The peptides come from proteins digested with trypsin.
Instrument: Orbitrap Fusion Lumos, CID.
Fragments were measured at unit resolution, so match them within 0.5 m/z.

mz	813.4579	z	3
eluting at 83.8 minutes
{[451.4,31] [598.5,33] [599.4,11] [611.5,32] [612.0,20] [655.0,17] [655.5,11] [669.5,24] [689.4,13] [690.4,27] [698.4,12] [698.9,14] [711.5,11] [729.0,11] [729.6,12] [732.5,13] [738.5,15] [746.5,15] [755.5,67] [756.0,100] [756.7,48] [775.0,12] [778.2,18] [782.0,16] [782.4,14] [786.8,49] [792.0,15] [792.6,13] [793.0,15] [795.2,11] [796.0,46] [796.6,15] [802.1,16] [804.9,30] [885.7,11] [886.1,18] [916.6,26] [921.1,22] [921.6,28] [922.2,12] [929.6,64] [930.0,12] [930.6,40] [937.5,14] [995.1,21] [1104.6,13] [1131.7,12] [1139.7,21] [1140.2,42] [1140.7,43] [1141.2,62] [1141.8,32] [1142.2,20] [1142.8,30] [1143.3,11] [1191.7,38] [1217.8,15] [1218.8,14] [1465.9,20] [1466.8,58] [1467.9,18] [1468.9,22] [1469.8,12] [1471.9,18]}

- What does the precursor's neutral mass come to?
  2437.352 Da. Working: subtract the proton mass 1.00728 from the m/z, then multiply by 3.

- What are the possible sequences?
  1. (tmtpro)-K(tmtpro)GPC(cam)AVSSNPYAFK(tmtpro) [99%]

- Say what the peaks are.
  * 451.4 = y1
* 598.5 = y2
* 669.5 = y3
* 929.6 = y5
* 1217.8 = y8
* 611.5 = b6++
* 655.0 = b7++
* 698.4 = b8++
* 755.5 = b9++
* 885.7 = b11++
* 921.1 = b12++
* 689.4 = b8-H2O++
* 746.5 = b9-H2O++
* 795.2 = b10-H2O++
* 599.4 = y2 isotope
* 1218.8 = y8 isotope

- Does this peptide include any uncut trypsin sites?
  missed=1; after K1.

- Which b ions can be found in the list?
  b6, b7, b8, b9, b11 and b12.